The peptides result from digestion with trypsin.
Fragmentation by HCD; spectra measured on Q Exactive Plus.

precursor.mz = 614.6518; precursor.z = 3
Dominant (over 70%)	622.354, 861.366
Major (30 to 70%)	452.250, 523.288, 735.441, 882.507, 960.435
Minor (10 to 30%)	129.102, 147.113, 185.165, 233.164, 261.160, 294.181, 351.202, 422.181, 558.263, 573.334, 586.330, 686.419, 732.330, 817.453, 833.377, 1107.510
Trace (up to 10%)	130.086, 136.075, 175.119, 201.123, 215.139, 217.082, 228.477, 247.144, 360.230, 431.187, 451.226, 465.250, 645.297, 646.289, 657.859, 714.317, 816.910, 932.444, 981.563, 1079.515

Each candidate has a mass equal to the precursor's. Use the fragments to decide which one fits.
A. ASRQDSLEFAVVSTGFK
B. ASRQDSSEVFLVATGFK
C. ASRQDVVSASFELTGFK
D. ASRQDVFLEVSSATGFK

Pick B, ASRQDSSEVFLVATGFK.

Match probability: 99%
What each peak is:
- y1-H2O, 129.102
- y1-NH3, 130.086
- y1, 147.113
- internal-SE, 217.082
- internal-FL-CO, 233.164
- internal-VF, 247.144
- internal-FL, 261.160
- y2, 294.181
- y3, 351.202
- internal-VFL, 360.230
- b8-H2O++, 422.181
- b8++, 431.187
- y4, 452.250
- y5, 523.288
- b5, 558.263
- y6, 622.354
- b6, 645.297
- b7-H2O, 714.317
- b7, 732.330
- y7, 735.441
- a8, 833.377
- b8, 861.366
- y8, 882.507
- a9, 932.444
- b9, 960.435
- y9, 981.563
- a10, 1079.515
- b10, 1107.510